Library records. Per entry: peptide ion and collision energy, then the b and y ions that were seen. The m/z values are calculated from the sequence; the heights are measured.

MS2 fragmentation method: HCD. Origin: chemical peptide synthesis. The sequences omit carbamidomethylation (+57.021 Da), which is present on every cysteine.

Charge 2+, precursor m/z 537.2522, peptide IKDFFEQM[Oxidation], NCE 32
166.05 (100%) [y1+]
242.19 (13%) [b2+]
294.11 (22%) [y2+]
357.21 (14%) [b3+]
390.70 (2%) [b6++]
423.15 (3%) [y3+]
504.28 (10%) [b4+]
570.22 (7%) [y4+]
651.35 (8%) [b5+]
780.39 (9%) [b6+]
908.45 (5%) [b7+]
960.41 (12%) [y7+]

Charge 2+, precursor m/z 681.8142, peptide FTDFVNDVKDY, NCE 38
182.08 (17%) [y1+]
249.12 (37%) [b2+]
297.11 (10%) [y2+]
364.15 (94%) [b3+]
425.20 (100%) [y3+]
511.22 (7%) [b4+]
524.27 (24%) [y4+]
610.29 (3%) [b5+]
639.30 (9%) [y5+]
753.34 (20%) [y6+]
852.41 (10%) [y7+]
999.48 (5%) [y8+]
1114.51 (7%) [y9+]
1215.55 (3%) [y10+]

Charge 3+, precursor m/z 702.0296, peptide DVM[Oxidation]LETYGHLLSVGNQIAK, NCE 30
147.11 (20%) [y1+]
215.10 (46%) [b2+]
218.15 (21%) [y2+]
331.23 (11%) [y3+]
362.14 (80%) [b3+]
475.22 (10%) [b4+]
573.34 (5%) [y5+]
590.35 (18%) [y11++]
618.86 (16%) [y12++]
630.36 (48%) [y6+]
700.39 (20%) [y13++]
729.43 (21%) [y7+]
750.91 (54%) [y14++]
815.43 (76%) [y15++]
816.46 (81%) [y8+]
871.98 (100%) [y16++]
929.54 (54%) [y9+]
945.49 (66%) [y17++]
1042.63 (27%) [y10+]
1179.68 (5%) [y11+]
1236.71 (10%) [y12+]

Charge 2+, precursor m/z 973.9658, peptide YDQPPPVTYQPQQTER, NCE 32
175.12 (5%) [y1+]
279.10 (8%) [b2+]
304.16 (1%) [y2+]
405.21 (4%) [y3+]
407.16 (12%) [b3+]
504.21 (5%) [b4+]
533.27 (2%) [y4+]
601.26 (3%) [b5+]
661.33 (1%) [y5+]
673.84 (9%) [y11++]
722.36 (82%) [y12++]
758.38 (37%) [y6+]
770.89 (100%) [y13++]
886.44 (12%) [y7+]
1049.50 (15%) [y8+]
1150.55 (22%) [y9+]
1249.62 (4%) [y10+]
1346.67 (28%) [y11+]
1443.72 (38%) [y12+]
1540.78 (16%) [y13+]